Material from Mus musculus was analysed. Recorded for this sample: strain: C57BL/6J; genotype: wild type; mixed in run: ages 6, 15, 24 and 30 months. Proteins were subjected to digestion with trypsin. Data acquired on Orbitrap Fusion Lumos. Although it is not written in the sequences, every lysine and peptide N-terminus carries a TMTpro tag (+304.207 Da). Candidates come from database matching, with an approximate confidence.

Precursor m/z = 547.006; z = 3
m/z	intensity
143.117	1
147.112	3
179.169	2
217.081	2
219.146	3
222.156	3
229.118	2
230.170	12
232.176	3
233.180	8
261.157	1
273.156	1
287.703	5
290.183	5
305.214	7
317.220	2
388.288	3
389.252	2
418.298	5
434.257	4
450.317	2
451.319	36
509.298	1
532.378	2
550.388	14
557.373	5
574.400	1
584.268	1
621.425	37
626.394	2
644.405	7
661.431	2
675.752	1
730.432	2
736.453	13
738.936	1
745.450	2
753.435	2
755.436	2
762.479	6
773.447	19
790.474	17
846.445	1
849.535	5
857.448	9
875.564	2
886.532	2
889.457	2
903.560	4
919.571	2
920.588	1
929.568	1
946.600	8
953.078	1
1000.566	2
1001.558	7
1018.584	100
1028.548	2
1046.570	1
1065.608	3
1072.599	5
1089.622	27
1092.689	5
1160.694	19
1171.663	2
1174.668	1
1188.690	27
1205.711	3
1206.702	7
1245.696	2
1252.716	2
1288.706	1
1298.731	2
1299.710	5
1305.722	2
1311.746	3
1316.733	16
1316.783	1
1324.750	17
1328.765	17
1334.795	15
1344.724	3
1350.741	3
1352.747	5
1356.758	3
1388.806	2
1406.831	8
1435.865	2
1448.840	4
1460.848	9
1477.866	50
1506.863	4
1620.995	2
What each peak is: 451.319 [y1 +K], 550.388 [y2 +V], 621.425 [y3 +A], 736.453 [y4 +D], 849.535 [y5 +I], 1065.608 [y7 +SE], 418.298 [b1 +L], 574.400 [b2 +R], 287.703 [b2++], 661.431 [b3 +S], 790.474 [b4 +E], 903.560 [b5 +I], 1018.584 [b6 +D], 1089.622 [b7 +A], 1188.690 [b8 +V], 532.378 [y2-H2O], 557.373 [b2-NH3], 644.405 [b3-NH3], 773.447 [b4-NH3], 886.532 [b5-NH3], 1000.566 [b6-H2O], 1001.558 [b6-NH3], 1072.599 [b7-NH3], 1171.663 [b8-NH3], 762.479 [a4], 875.564 [a5], 1160.694 [a8], 217.081 [int. SE], 229.118 [int. ID], 305.214 [tag ion]
Candidate sequences:
1. LRSEIDAVK	secure, 99%
Chemical formula: C60[13C]14H129N15[15N]4O21
Calculated monoisotopic mass: 1637.9962 Da
Explained intensity: 57%
Cleavages seen: 8 of 8
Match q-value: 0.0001
Protein: Keratin, type II cytoskeletal 75 (Krt75, Q8BGZ7)
Protein positions: 378-386
Organism: Mus musculus
Observed mass: 1637.996 Da
Order taken from the database: none